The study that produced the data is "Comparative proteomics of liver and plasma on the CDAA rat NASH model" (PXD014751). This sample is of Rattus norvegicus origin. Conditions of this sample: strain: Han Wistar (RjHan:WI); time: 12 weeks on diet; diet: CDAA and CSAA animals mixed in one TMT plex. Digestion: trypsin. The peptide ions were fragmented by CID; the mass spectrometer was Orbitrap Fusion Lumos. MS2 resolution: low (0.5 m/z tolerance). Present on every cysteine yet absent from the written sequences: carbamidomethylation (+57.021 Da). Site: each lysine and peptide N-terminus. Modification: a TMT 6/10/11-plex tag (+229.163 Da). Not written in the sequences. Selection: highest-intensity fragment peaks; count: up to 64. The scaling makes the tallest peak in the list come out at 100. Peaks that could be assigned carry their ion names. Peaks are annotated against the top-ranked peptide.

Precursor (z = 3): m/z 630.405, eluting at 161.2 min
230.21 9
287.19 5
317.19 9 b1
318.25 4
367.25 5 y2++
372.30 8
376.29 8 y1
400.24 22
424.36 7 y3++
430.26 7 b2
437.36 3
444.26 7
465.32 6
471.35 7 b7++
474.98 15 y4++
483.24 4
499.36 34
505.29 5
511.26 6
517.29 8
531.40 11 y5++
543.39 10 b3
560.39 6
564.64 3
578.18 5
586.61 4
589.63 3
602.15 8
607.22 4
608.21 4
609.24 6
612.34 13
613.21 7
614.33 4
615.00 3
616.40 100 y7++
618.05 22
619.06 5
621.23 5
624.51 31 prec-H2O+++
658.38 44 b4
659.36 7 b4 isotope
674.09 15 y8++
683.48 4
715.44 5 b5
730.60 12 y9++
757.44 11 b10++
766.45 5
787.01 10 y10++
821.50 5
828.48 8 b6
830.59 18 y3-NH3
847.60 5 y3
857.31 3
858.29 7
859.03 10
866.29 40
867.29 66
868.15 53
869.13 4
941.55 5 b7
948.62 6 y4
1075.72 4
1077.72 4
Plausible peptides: {"SLIDGILTNKK": 0.99}
Modified residues: only the fixed ones | Monoisotopic mass: 1888.1966 Da | Neutral mass: 1888.193 Da